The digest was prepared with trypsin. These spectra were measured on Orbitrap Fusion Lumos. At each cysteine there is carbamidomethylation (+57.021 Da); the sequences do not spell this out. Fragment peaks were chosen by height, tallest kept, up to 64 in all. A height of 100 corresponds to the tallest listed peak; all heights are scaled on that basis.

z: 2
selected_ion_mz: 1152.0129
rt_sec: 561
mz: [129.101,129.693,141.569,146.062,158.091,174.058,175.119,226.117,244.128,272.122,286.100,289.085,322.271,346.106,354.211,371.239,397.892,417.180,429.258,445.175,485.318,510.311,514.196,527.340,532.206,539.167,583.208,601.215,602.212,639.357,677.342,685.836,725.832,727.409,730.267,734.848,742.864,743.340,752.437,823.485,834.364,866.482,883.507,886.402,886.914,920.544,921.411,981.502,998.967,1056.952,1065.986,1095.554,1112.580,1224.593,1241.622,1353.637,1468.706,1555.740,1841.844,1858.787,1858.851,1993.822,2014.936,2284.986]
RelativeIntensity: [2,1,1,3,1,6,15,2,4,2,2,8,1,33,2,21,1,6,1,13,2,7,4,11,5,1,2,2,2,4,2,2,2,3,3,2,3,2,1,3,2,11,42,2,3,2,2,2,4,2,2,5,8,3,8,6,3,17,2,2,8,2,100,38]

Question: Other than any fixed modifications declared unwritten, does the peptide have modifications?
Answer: Yes, the peptide bears acetylation on the N-terminus.

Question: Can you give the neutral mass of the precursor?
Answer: (m/z − 1.00728) × 2 = 2302.011 Da.

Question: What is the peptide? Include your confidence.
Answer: (+42.01)-MDGVSSEANEENDNIERPVR, 99%

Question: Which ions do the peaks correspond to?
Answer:
| m/z | ion |
|---|---|
| 2014.936 | y18 |
| 883.507 | y7 |
| 346.106 | b3 |
| 371.239 | y3 |
| 1555.740 | y13 |
| 175.119 | y1 |
| 445.175 | b4 |
| 866.482 | y7-NH3 |
| 527.340 | y4 |
| 289.085 | b2 |
| 1858.851 | y16 |
| 1241.622 | y10 |
| 1112.580 | y9 |
| 510.311 | y4-NH3 |
| 417.180 | a4 |
| 174.058 | b1 |
| 1353.637 | y11-NH3 |
| 1095.554 | y9-NH3 |
| 532.206 | b5 |
| 244.128 | internal GVS |
| 639.357 | y5-NH3 |
| 998.967 | y18-H2O 2+ |
| 514.196 | b5-H2O |
| 742.864 | y12 2+ |
| 1224.593 | y10-NH3 |
| 730.267 | b7-H2O |
| 146.062 | a1 |
| 354.211 | y3-NH3 |
| 685.836 | y11 2+ |
| 226.117 | internal GVS-H2O |
| 981.502 | y8-NH3 |
| 921.411 | y16-NH3 2+ |
| 886.402 | y15 2+ |
| 272.122 | internal DGV |
| 752.437 | y6-NH3 |
| 158.091 | y1-NH3 |

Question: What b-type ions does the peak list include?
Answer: b1, b2, b3, b4 and b5.

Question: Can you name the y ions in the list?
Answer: y1, y3, y4, y7, y9, y10, y11, y12, y13, y15, y16 and y18.

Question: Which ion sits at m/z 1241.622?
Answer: Peak m/z 1241.622 -> y10: the last 10 residues (ENDNIERPVR), charge 1+.

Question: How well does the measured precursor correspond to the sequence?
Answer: The error is -0.8 ppm relative to the theoretical m/z of 1152.0139.